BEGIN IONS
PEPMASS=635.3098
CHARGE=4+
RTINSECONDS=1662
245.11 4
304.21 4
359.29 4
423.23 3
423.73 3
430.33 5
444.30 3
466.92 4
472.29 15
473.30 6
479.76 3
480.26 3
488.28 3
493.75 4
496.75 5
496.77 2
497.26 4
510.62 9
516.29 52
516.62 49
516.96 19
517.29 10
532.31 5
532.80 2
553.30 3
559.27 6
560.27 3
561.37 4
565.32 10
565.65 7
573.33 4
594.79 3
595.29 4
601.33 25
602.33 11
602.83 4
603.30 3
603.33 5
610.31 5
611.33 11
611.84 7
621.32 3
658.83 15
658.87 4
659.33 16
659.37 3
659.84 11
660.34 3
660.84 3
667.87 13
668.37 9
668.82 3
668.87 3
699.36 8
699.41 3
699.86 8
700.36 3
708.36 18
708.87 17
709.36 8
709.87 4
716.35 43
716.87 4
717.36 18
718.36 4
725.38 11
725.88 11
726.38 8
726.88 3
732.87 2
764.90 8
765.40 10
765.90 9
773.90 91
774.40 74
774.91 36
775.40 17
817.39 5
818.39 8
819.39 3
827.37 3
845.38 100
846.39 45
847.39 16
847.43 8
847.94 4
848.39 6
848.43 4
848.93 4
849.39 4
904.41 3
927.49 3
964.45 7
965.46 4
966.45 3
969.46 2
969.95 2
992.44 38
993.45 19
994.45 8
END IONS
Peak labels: {"y(3)+ +KVL": 359.29, "y(4)+ +A": 430.33, "y(5)+ +M": 561.37, "y(11)++": 611.33, "y(12)++ +L": 667.87, "y(13)++ +D": 725.38, "y(14)++ +P": 773.90, "y(14)+++": 516.29, "y(15)+++ +F": 565.32, "y(17)++ +DE": 969.46, "b(2)+ +RF": 304.21, "b(4)+ +PA": 472.29, "b(5)+ +E": 601.33, "b(6)+ +D": 716.35, "b(7)+ +E": 845.38, "b(8)+ +F": 992.44, "b(6)-NH3+": 699.36, "b(7)-H2O+": 827.37, "b(4)+ 13C": 473.30, "b(5)+ 13C": 602.33, "b(7)+ 13C": 846.39, "b(8)+ 13C": 993.45}
Proposed peptides:
  RFPAEDEFPDLSAHNNHMAKVL (99%)
Bonds covered: 12 of 21 | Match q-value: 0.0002 | Organism: Homo sapiens | Measured neutral mass: 2537.210 Da

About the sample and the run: Sample origin: Homo sapiens. Experimental condition: material: neural retina; clinical group: healthy (no visual impairment). Protein digestion was performed with chymotrypsin. Data were collected on timsTOF Pro 2. Fragment masses are of low resolution, good to about 0.5 m/z.